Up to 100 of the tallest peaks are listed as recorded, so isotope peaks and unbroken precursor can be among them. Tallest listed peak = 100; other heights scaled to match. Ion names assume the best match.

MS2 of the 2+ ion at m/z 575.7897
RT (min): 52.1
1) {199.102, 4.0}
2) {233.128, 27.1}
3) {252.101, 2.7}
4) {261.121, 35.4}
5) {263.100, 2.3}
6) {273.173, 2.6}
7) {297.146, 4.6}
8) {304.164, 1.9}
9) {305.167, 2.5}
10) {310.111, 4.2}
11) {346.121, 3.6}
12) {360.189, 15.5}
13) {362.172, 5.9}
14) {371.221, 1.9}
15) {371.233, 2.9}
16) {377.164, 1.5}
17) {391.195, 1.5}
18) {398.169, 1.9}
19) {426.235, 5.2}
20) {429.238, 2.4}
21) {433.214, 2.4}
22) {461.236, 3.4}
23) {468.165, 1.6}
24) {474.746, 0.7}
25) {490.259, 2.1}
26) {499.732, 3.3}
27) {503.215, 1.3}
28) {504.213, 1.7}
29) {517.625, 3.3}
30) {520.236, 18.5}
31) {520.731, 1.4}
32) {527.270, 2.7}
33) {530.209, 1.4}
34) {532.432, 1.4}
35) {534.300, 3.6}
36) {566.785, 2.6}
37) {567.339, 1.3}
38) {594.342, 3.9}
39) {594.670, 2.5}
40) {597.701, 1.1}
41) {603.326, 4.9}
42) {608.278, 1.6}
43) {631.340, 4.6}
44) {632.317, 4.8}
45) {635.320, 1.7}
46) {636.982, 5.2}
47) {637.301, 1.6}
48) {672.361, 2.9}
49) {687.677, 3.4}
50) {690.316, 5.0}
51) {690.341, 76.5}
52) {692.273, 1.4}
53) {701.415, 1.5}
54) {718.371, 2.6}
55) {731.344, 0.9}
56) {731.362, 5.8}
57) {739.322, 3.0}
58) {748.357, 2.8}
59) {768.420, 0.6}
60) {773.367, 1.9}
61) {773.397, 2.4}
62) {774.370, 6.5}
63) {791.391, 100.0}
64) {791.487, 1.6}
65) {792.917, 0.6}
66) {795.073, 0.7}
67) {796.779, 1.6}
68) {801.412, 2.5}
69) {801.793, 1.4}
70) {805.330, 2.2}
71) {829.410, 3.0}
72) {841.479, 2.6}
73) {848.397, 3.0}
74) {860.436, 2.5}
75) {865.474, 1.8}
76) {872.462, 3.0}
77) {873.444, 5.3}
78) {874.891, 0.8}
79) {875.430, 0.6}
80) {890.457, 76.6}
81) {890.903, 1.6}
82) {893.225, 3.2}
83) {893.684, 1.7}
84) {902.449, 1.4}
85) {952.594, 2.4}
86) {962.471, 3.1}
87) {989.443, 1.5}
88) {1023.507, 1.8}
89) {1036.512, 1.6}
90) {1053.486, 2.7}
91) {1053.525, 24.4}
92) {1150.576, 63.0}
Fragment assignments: 304.164 = y2, 520.236 = y4, 690.341 = y6, 791.391 = y7, 890.457 = y8, 1053.525 = y9, 527.270 = y9²⁺, 261.121 = b2, 360.189 = b3, 461.236 = b4, 631.340 = b6, 718.371 = b7, 503.215 = y4-NH3, 773.367 = y7-H2O, 774.370 = y7-NH3, 872.462 = y8-H2O, 873.444 = y8-NH3, 1036.512 = y9-NH3, 829.410 = b8-H2O, 233.128 = a2, 566.785 = precursor-H2O²⁺, 1150.576 = precursor, 346.121 = SEE internal
Assignment: PYVTGISEER (confidence 0.99)
Chemical formula: C50H79N13O18
Intensity explained: 74%
Backbone bonds with an ion: 7 of 9
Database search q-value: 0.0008
Precursor neutral mass: 1149.565 Da
Stretches of unproven order: G5-I6, E9-R10

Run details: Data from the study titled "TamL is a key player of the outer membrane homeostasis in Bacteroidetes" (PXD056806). Source organism: Flavobacterium johnsoniae. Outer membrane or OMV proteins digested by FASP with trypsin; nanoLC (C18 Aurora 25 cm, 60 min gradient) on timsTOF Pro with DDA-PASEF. Digested with trypsin. Tandem mass spectra were obtained on timsTOF Pro.